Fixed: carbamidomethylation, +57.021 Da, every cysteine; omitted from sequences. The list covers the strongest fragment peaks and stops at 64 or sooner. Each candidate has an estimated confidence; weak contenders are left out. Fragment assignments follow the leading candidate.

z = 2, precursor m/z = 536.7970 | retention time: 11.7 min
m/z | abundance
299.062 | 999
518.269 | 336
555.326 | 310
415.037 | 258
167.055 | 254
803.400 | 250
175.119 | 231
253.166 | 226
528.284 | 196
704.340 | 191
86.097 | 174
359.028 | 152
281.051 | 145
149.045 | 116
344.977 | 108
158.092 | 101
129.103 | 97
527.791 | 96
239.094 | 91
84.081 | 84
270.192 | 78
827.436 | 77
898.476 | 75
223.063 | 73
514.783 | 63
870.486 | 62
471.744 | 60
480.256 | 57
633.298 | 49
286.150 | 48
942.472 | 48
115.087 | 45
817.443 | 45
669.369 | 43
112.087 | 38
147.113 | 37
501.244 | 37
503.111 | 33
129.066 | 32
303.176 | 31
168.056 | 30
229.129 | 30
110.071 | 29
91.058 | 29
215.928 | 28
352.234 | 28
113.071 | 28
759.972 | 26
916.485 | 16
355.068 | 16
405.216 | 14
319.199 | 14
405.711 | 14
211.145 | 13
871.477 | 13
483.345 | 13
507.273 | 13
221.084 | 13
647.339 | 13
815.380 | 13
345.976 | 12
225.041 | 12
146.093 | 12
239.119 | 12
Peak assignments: 86.097 (imm(L/I)), 112.087 (imm(R-NH3)), 129.066 (int. GA), 158.092 (y1-NH3), 175.119 (y1), 229.129 (y2-NH3), 253.166 (b2-NH3), 270.192 (b2), 286.150 (y3-NH3), 303.176 (y3), 352.234 (b3-NH3), 405.216 (b8-H2O(2+)), 405.711 (b8-NH3(2+)), 471.744 (y9-NH3(2+)), 480.256 (y9(2+)), 501.244 (y5-NH3), 518.269 (y5), 527.791 (prec-H2O(2+)), 528.284 (prec-NH3(2+)), 555.326 (b5), 633.298 (y6), 669.369 (b6), 704.340 (y7), 803.400 (y8), 827.436 (b8), 870.486 (a9), 898.476 (b9), 942.472 (y9-NH3)
Peptide call: LRVADNTGAR
Match confidence: 99%
Theoretical neutral mass: 1071.5785 Da
Precursor error: +0.9 ppm
Intensity explained: 50%
Bonds covered: 9 of 9
Protein match: Large ribosomal subunit protein uL14 (rplN, Q0RRR1)
Organism: Frankia alni

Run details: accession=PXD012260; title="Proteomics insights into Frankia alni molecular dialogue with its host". Sample from Frankia alni ACN14a. Experimental condition: strain: ACN14a. Protease: trypsin. Measured on Q Exactive.